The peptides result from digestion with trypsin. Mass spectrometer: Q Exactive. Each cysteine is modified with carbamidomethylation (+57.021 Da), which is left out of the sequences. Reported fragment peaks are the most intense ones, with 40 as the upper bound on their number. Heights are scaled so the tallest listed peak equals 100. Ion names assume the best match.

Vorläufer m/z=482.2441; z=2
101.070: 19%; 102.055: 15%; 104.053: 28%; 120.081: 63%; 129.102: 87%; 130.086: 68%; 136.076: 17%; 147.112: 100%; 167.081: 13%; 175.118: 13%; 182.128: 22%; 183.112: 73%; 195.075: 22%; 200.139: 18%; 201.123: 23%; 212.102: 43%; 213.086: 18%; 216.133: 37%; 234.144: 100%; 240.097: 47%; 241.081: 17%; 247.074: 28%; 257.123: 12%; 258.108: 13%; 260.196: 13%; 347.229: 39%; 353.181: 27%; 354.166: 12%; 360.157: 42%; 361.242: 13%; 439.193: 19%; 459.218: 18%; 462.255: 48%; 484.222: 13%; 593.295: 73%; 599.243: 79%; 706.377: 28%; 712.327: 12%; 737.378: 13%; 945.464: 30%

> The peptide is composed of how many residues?
It contains 8 residues.

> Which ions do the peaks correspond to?
101.070,a1
102.055,E immonium
104.053,M immonium
129.102,y1-18
130.086,y1-17
147.112,y1
183.112,int. LS-18
201.123,int. LS
216.133,y2-18
234.144,y2
240.097,b2-18
241.081,b2-17
247.074,int. MD
258.108,b2
347.229,y3
353.181,b3-18
354.166,b3-17
360.157,int. IMD
462.255,y4
484.222,b4-18
593.295,y5
599.243,b5-18
706.377,y6
712.327,b6-18

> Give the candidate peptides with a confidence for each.
QEIMDLSK
P(correct): 99%
Also possible: none found